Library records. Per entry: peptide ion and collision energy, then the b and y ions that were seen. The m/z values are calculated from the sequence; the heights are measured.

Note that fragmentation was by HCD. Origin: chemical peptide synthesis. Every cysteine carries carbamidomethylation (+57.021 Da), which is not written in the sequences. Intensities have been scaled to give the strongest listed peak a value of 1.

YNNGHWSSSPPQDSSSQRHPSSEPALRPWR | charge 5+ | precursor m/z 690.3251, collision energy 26
773.384/1.00 y20 3+; 698.347/0.31 y18 3+; 1033.412/0.26 b9; 805.735/0.22 y21 3+; 741.033/0.21 y19 3+; 448.267/0.14 y7 2+; 660.005/0.13 y17 3+; 432.567/0.08 y11 3+; 175.119/0.07 y1; 278.114/0.05 b2
630.994/0.05 y16 3+; 517.210/0.05 b9 2+; 565.736/0.04 b10 2+

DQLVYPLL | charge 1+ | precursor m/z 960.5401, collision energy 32
357.177/1.00 b3; 244.093/0.81 b2; 342.239/0.36 y3; 505.302/0.22 y4; 456.245/0.20 b4; 245.186/0.07 y2; 619.309/0.02 b5; 716.361/0.01 b6

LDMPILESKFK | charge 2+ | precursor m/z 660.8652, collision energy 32
961.572/1.00 y8; 481.289/0.68 y8 2+; 229.118/0.61 b2; 751.435/0.52 y6; 546.810/0.26 y9 2+; 864.519/0.25 y7; 638.351/0.22 y5; 509.308/0.19 y4; 1092.612/0.11 y9; 294.181/0.10 y2
1207.639/0.10 y10; 147.113/0.06 y1; 457.212/0.06 b4; 360.159/0.06 b3; 422.276/0.05 y3; 570.296/0.03 b5; 604.323/0.02 y10 2+; 432.763/0.02 y7 2+; 1174.618/0.01 b10; 683.380/0.01 b6
812.422/0.01 b7; 376.221/0.01 y6 2+; 1027.549/0.01 b9

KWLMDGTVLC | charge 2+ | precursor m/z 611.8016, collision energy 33
179.048/1.00 y1; 292.133/0.41 y2; 931.471/0.10 b8; 832.402/0.05 b7; 1044.555/0.03 b9; 428.266/0.03 b3; 674.333/0.02 b5; 559.306/0.02 b4; 315.182/0.01 b2; 731.354/0.01 b6
391.201/0.01 y3; 416.705/0.01 b7 2+; 795.338/0.01 y7; 366.181/0.01 b6 2+; 549.270/0.01 y5; 492.249/0.01 y4; 466.239/0.01 b8 2+; 664.297/0.01 y6; 337.670/0.01 b5 2+

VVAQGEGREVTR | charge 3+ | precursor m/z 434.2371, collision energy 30
551.784/1.00 y10 2+; 601.318/0.23 y11 2+; 516.265/0.09 y9 2+; 452.236/0.08 y8 2+; 199.144/0.08 b2; 359.204/0.05 y6 2+; 175.119/0.03 y1; 375.235/0.01 y3; 504.278/0.01 y4; 276.167/0.01 y2
270.181/0.01 b3; 423.725/0.01 y7 2+; 717.400/0.01 y6; 903.464/0.01 y8